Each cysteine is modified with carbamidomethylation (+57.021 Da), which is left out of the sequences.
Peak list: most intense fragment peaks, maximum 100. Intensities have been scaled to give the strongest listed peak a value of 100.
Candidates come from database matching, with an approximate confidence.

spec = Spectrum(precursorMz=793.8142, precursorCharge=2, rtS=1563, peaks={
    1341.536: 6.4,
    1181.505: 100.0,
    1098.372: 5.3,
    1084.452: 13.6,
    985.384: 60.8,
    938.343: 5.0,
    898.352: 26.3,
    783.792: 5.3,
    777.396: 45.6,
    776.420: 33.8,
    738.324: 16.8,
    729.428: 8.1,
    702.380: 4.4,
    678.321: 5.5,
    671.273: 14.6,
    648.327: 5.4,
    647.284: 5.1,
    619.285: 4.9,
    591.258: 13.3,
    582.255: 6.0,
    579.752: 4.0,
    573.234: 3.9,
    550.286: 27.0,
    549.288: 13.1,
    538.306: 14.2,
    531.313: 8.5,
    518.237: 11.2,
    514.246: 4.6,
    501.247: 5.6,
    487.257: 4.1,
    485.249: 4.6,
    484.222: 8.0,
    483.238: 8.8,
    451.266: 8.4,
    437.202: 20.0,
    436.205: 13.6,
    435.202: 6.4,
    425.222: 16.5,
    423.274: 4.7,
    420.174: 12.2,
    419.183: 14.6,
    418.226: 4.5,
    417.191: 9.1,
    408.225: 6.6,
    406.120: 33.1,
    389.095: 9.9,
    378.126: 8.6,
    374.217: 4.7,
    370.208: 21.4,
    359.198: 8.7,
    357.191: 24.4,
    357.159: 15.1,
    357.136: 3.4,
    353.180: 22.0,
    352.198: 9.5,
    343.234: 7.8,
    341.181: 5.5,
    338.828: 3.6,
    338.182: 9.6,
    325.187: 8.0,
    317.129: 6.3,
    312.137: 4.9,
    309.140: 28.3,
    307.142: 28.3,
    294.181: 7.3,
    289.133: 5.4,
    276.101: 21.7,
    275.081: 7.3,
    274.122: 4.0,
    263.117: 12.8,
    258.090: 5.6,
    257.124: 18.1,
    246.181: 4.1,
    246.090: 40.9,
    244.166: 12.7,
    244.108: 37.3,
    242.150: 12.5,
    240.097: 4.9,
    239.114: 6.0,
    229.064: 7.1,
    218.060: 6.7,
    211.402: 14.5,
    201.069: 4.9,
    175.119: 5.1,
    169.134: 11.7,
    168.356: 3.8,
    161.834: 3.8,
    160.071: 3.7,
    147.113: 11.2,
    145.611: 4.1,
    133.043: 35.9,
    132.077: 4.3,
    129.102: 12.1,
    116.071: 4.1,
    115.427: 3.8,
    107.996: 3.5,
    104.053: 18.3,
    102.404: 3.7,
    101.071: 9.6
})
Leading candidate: MNCPVSCGYCNPK
Reliability: 99%
Elemental formula: C63H99N19O21S4
Precursor mass error: -0.5 ppm
Bond coverage: 9 of 12
Residues the ladder does not order: M1-N2, G8-Y9, C10-N11
Peak labels: 147.113 -> y1; 244.166 -> y2; 518.237 -> y4; 738.324 -> y6; 898.352 -> y7; 985.384 -> y8; 1084.452 -> y9; 1181.505 -> y10; 591.258 -> y10^2+; 1341.536 -> y11; 671.273 -> y11^2+; 246.090 -> b2; 406.120 -> b3; 129.102 -> y1-H2O; 341.181 -> y3-NH3; 582.255 -> y10-H2O^2+; 229.064 -> b2-NH3; 389.095 -> b3-NH3; 378.126 -> a3; 357.159 -> CPV internal; 104.053 -> imm. M; 133.043 -> imm. C(cam)

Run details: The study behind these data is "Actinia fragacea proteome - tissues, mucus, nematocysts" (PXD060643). Taxon: Actinia fragacea. Recorded for this sample: material: nematocysts; extract: SDT buffer protein extract, trypsin digest. Protein digestion was performed with trypsin. Spectrometer: Q Exactive HF.